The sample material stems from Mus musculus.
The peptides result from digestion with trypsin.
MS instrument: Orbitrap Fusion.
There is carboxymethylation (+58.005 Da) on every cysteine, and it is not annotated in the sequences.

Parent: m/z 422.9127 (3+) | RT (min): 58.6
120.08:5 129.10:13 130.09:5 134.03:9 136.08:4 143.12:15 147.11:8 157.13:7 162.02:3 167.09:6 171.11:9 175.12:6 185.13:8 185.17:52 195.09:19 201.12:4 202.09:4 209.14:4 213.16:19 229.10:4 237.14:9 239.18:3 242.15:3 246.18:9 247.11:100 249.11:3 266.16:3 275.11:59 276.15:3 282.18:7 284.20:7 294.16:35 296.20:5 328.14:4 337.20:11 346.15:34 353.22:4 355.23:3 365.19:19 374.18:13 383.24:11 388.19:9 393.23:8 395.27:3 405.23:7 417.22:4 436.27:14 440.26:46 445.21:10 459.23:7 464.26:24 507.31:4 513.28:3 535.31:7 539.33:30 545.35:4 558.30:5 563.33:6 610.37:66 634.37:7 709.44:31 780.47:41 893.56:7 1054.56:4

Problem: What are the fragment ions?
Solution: 147.11 = y1 +K | 246.18 = y2 +V | 383.24 = y3 +H | 440.26 = y4 +G | 539.33 = y5 +V | 610.37 = y6 +A | 709.44 = y7 +V | 780.47 = y8 +A | 893.56 = y9 +L | 213.16 = b2 +VL | 374.18 = b3 +C | 558.30 = b5 +LA | 129.10 = y1-H2O | 130.09 = y1-NH3 | 185.17 = a2 | 242.15 = AVA internal | 284.20 = LAV internal | 294.16 = VGH internal | 346.15 = CLA internal | 365.19 = AVGH internal | 388.19 = LCL internal | 393.23 = VGHV internal | 445.21 = CLAV internal | 459.23 = LCLA internal

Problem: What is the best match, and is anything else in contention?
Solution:
  VLCLAVAVGHVK - 0.99

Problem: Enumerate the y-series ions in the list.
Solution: y1, y2, y3, y4, y5, y6, y7, y8 and y9.

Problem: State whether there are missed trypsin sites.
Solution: No, none.

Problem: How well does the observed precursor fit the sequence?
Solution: The error is -0.2 ppm relative to the theoretical m/z of 422.9128.

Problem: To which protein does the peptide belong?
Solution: Large ribosomal subunit protein uL1 (Rpl10a, P53026), residues 162 to 173.